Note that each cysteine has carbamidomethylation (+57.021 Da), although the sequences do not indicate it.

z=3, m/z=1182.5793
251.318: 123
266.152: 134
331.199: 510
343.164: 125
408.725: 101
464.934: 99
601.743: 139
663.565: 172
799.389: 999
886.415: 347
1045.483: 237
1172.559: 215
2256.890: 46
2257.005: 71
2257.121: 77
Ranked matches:
* GADVPFPPAFPSLFSFPPASSASVQSASPNQEPSK 0.60
Neutral mass: 3544.716 Da
Ion assignments: 799.389 y7, 331.199 y3, 886.415 y8, 1172.559 y11, 266.152 internal PPA, 343.164 b4, 2257.121 b23-H2O

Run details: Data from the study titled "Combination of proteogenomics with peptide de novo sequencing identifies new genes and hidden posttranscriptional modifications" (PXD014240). Sample: Sordaria macrospora. Recorded for this sample: strain: R19027 (wild type); genotype: wild type; genome: PRJNA391581; material: mycelium; time: 7 days; medium: BMM liquid medium; method: trypsin digestion, pH 8. The protein sample was treated with trypsin for digestion.